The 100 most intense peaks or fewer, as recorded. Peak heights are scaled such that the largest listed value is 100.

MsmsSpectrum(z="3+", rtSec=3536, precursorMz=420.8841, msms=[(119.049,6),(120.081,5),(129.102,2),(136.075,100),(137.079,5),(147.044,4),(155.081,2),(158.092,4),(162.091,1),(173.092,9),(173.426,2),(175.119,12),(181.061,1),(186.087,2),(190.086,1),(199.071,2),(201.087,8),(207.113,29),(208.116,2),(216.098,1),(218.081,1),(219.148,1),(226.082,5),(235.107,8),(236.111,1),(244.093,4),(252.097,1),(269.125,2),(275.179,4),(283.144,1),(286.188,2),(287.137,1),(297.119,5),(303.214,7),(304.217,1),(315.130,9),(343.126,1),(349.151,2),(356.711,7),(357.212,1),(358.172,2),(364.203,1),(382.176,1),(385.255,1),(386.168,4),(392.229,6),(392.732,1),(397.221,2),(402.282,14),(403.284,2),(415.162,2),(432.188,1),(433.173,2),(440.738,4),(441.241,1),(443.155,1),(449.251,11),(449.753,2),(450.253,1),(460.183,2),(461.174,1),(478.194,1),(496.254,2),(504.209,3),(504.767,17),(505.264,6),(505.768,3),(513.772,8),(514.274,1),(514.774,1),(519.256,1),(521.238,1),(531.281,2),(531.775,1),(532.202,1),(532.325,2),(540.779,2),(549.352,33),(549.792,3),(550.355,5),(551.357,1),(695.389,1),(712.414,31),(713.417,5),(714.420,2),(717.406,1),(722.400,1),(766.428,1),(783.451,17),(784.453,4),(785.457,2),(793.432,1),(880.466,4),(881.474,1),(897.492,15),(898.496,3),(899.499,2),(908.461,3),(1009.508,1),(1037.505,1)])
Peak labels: 120.081 is imm F, 136.075 is imm Y, 137.079 is imm Y 13C, 158.092 is y1-NH3, 173.092 is internal AE-CO, 175.119 is y1, 186.087 is internal NA, 201.087 is internal AE, 207.113 is a2, 208.116 is a2 13C, 216.098 is internal EN-CO, 226.082 is internal EN-H2O, 235.107 is b2, 236.111 is b2 13C, 244.093 is internal EN, 275.179 is y4 2+, 286.188 is y2-NH3, 297.119 is internal AEN-H2O, 303.214 is y2, 304.217 is y2 13C, 315.130 is internal AEN, 349.151 is internal NAY, 356.711 is y5 2+, 357.212 is y5 2+ 13C, 382.176 is internal AYF, 385.255 is y3-NH3, 386.168 is internal AENA, 392.229 is y6 2+, 392.732 is y6 2+ 13C, 402.282 is y3, 403.284 is y3 13C, 440.738 is y7-NH3 2+, 441.241 is y7-NH3 2+ 13C, 449.251 is y7 2+, 449.753 is y7 2+ 13C, 450.253 is y7 2+ 13C2, 460.183 is b4-H2O, 478.194 is b4, 504.767 is y8-H2O 2+, 513.772 is y8 2+, 514.274 is y8 2+ 13C, 514.774 is y8 2+ 13C2, 532.202 is b5-NH3, 532.325 is y4-NH3, 540.779 is y9-NH3 2+, 549.352 is y4, 550.355 is y4 13C, 551.357 is y4 13C2, 695.389 is y5-NH3, 712.414 is y5, 713.417 is y5 13C, 714.420 is y5 13C2, 766.428 is y6-NH3, 783.451 is y6, 784.453 is y6 13C, 785.457 is y6 13C2, 880.466 is y7-NH3, 881.474 is y7-NH3 13C, 897.492 is y7, 898.496 is y7 13C, 899.499 is y7 13C2, 1009.508 is y8-NH3
Best match: YAENAYFVKR (prob. 0.99)
Mods: none
Chemical formula: C59H85N15O16
Precursor error: +0.5 ppm
Share of listed intensity explained: 86%
Bond coverage: 8 of 9
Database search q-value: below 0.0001
Source protein: Tryptophanase (ABID13_005285, A0A3E2VBV3)
Position in protein: 220-229
Taxon: Enterocloster citroniae
Neutral mass: 1259.630 Da
Residues the ladder does not order: Y1-A2

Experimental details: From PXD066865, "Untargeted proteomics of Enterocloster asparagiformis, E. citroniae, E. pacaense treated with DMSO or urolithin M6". Conditions of this sample: material: cell lysate; treatment: vehicle (DMSO); time: 4 h. enzyme=trypsin. For these measurements the instrument was Orbitrap Fusion.